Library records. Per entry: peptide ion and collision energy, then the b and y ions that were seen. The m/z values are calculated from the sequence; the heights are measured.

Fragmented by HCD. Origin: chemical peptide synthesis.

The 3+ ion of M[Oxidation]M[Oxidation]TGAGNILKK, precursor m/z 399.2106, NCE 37
* 147.113 72 (y1)
* 194.650 2 (y3++)
* 251.192 3 (y4++)
* 275.208 99 (y2)
* 295.078 57 (b2)
* 308.213 3 (y5++)
* 336.724 10 (y6++)
* 372.242 10 (y7++)
* 388.292 100 (y3)
* 396.126 15 (b3)
* 400.753 13 (y8++)
* 453.147 42 (b4)
* 501.376 47 (y4)
* 524.184 14 (b5)
* 581.206 6 (b6)
* 615.419 8 (y5)
* 672.440 25 (y6)
* 695.249 6 (b7)
* 743.477 11 (y7)
* 800.499 13 (y8)

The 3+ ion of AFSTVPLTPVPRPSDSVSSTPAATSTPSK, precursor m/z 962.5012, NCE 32
* 147.113 8 (y1)
* 219.113 30 (b2)
* 234.145 6 (y2)
* 306.145 8 (b3)
* 331.198 51 (y3)
* 407.193 7 (b4)
* 430.230 3 (y9++)
* 432.245 9 (y4)
* 506.261 5 (b5)
* 519.277 8 (y5)
* 620.325 8 (y6)
* 762.399 2 (y8)
* 859.452 24 (y9)
* 888.442 3 (y18++)
* 936.969 6 (y19++)
* 960.500 3 (y10)
* 1035.029 28 (y21++)
* 1047.532 2 (y11)
* 1062.552 2 (b21++)
* 1085.553 12 (y22++)
* 1134.564 6 (y12)
* 1142.095 3 (y23++)
* 1190.621 100 (y24++)
* 1233.632 2 (y13)
* 1290.679 4 (y26++)
* 1320.664 4 (y14)

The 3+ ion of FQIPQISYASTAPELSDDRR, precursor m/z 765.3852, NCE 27
* 166.114 2 (y2++)
* 175.119 1 (y1)
* 223.627 1 (y3++)
* 276.134 4 (b2)
* 331.220 2 (y2)
* 389.218 10 (b3)
* 446.247 1 (y3)
* 494.246 1 (y8++)
* 580.289 1 (y10++)
* 614.330 1 (b5)
* 623.805 2 (y11++)
* 659.323 4 (y12++)
* 727.414 1 (b6)
* 740.855 5 (y13++)
* 761.390 1 (y6)
* 784.371 22 (y14++)
* 840.913 10 (y15++)
* 890.433 1 (y7)
* 904.942 5 (y16++)
* 953.469 100 (y17++)
* 977.509 2 (b8)
* 987.485 1 (y8)

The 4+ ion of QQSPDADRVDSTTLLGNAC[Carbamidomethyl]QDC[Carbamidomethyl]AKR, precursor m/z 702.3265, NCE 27
* 175.119 8 (y1)
* 257.124 19 (b2)
* 267.644 7 (y4++)
* 303.214 2 (y2)
* 344.156 5 (b3)
* 374.251 1 (y3)
* 389.187 2 (y6++)
* 431.533 3 (y11+++)
* 469.203 8 (y7++)
* 502.910 3 (y13+++)
* 504.721 11 (y8++)
* 534.282 7 (y4)
* 536.592 1 (y14+++)
* 561.743 12 (y9++)
* 590.253 74 (y10++)
* 646.795 63 (y11++)
* 649.309 8 (y5)
* 701.316 3 (b13++)
* 703.337 43 (y12++)
* 727.344 10 (y19+++)
* 751.023 31 (y20+++)
* 753.861 20 (y13++)
* 757.858 1 (b14++)
* 777.367 10 (y6)
* 789.366 19 (y21+++)
* 804.385 7 (y14++)
* 821.717 92 (y22+++)
* 847.901 14 (y15++)
* 850.727 100 (y23+++)
* 893.413 5 (y24+++)
* 905.415 7 (y16++)
* 937.398 16 (y7)
* 954.949 2 (y17++)
* 1008.435 5 (y8)
* 1122.478 4 (y9)
* 1179.499 12 (y10)
* 1292.583 2 (y11)

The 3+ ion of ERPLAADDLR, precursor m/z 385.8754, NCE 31
* 175.119 38 (y1)
* 202.119 1 (y3++)
* 284.166 2 (b5++)
* 286.151 12 (b2)
* 288.203 100 (y2)
* 377.198 1 (b7++)
* 383.204 5 (b3)
* 403.230 24 (y3)
* 496.288 34 (b4)
* 518.257 29 (y4)
* 567.325 29 (b5)
* 589.294 26 (y5)
* 638.362 1 (b6)
* 660.331 8 (y6)

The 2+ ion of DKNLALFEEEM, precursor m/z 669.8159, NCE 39
* 150.058 100 (y1)
* 244.129 18 (b2)
* 279.101 9 (y2)
* 358.172 14 (b3)
* 408.144 3 (y3)
* 471.256 14 (b4)
* 542.293 21 (b5)
* 655.377 19 (b6)
* 802.446 6 (b7)
* 931.488 3 (b8)
* 1060.531 2 (b9)

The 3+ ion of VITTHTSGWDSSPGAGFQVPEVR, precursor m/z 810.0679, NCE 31
* 175.119 21 (y1)
* 213.160 13 (b2)
* 250.645 4 (y4++)
* 274.187 23 (y2)
* 403.230 5 (y3)
* 500.283 100 (y4)
* 552.314 8 (b5)
* 578.809 65 (y11++)
* 593.280 4 (b11++)
* 599.351 37 (y5)
* 622.325 4 (y12++)
* 653.362 12 (b6)
* 727.410 32 (y6)
* 740.394 6 (b7)
* 797.415 7 (b8)
* 874.478 22 (y7)
* 931.500 65 (y8)
* 983.495 13 (b9)
* 1002.537 14 (y9)
* 1059.558 31 (y10)
* 1098.521 19 (b10)
* 1156.611 50 (y11)
* 1185.553 10 (b11)
* 1243.643 6 (y12)
* 1272.585 16 (b12)

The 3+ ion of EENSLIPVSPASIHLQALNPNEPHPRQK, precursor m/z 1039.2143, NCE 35
* 147.113 10 (y1)
* 259.092 35 (b2)
* 373.135 16 (b3)
* 460.167 22 (b4)
* 528.325 77 (y4)
* 573.251 14 (b5)
* 762.437 100 (y6)
* 889.974 11 (y15++)
* 891.480 15 (y7)
* 1074.077 13 (y19++)
* 1102.575 70 (y9)
* 1117.593 8 (y20++)
* 1215.654 24 (y22++)
* 1216.618 71 (y10)
* 1328.738 10 (y24++)
* 1329.702 26 (y11)
* 1400.739 24 (y12)
* 1528.798 24 (y13)
* 1641.882 22 (y14)
* 1778.941 13 (y15)

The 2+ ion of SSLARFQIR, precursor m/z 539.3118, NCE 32
* 175.071 27 (b2)
* 175.119 100 (y1)
* 288.155 16 (b3)
* 288.203 10 (y2)
* 359.193 7 (b4)
* 360.219 3 (y5++)
* 416.262 12 (y3)
* 452.280 10 (y7++)
* 495.796 3 (y8++)
* 515.294 24 (b5)
* 563.330 45 (y4)
* 662.362 6 (b6)
* 790.421 39 (b7)
* 903.505 39 (b8)

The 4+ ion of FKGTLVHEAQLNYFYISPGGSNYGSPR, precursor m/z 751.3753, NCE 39
* 175.119 20 (y1)
* 272.172 16 (y2)
* 276.171 15 (b2)
* 359.204 8 (y3)
* 416.225 35 (y4)
* 456.751 3 (b8++)
* 492.269 2 (b9++)
* 496.233 33 (y10++)
* 539.749 6 (y11++)
* 547.324 2 (b5)
* 556.298 22 (b10++)
* 579.289 26 (y5)
* 612.840 18 (b11++)
* 646.392 8 (b6)
* 669.862 45 (b12++)
* 671.347 3 (b17+++)
* 693.331 25 (y6)
* 780.363 13 (y7)
* 783.451 5 (b7)
* 819.393 4 (y22+++)
* 824.928 8 (b14++)
* 837.385 27 (y8)
* 894.406 74 (y9)
* 906.459 3 (b15++)
* 912.494 7 (b8)
* 952.475 5 (y26+++)
* 983.531 6 (b9)
* 991.459 100 (y10)
* 1078.491 43 (y11)
* 1111.589 7 (b10)
* 1191.575 8 (y12)
* 1224.674 7 (b11)
* 1338.716 9 (b12)
* 1501.780 2 (b13)

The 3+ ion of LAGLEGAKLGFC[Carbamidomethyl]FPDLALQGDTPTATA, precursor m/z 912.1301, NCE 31
* 185.128 41 (b2)
* 191.103 100 (y2)
* 242.150 97 (b3)
* 262.140 14 (y3)
* 355.234 19 (b4)
* 363.187 7 (y4)
* 460.240 96 (y5)
* 484.277 23 (b5)
* 541.298 5 (b6)
* 561.288 14 (y6)
* 609.321 8 (b12++)
* 612.335 25 (b7)
* 682.855 13 (b13++)
* 740.430 21 (b8)
* 788.895 33 (b15++)
* 845.437 26 (b16++)
* 853.514 29 (b9)
* 861.395 11 (y9)
* 880.956 14 (b17++)
* 910.536 19 (b10)
* 937.498 6 (b18++)
* 974.479 10 (y10)
* 1057.604 19 (b11)
* 1217.635 29 (b12)
* 1364.703 43 (b13)
* 1576.783 16 (b15)
* 1760.904 8 (b17)